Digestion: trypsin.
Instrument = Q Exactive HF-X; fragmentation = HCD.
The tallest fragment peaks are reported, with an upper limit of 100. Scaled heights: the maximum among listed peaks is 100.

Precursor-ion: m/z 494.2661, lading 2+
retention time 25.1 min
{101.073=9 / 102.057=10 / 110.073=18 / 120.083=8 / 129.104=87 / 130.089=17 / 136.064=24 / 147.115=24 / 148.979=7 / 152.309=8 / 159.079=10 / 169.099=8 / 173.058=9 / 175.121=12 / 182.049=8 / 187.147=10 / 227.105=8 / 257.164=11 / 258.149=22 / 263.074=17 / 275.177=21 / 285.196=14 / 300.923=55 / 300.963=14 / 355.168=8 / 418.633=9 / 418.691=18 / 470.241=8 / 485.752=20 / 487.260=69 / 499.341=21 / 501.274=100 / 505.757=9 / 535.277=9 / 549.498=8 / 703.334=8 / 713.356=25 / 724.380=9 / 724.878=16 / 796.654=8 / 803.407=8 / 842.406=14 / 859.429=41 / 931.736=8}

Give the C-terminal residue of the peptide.
K = lysine.

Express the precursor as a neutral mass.
It is 986.518 Da, since (m/z − 1.00728) × 2 gives that value.

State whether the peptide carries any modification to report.
No, none to report.

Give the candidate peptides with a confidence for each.
KGVSDPEQK
Reliability: firm
Other candidates: -

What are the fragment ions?
147.12 y_1+ | 275.18 y_2+ | 501.27 y_4+ | 703.33 y_6+ | 859.43 y_8+ | 285.20 b_3+ | 487.26 b_5+ | 713.36 b_7+ | 129.10 y_1-H2O+ | 130.09 y_1-NH3+ | 257.16 y_2-H2O+ | 258.15 y_2-NH3+ | 842.41 y_8-NH3+ | 169.10 b_2-NH3+ | 485.75 precursor-NH3++ | 227.11 int. PE | 355.17 int. PEQ | 101.07 immonium Q | 102.06 immonium E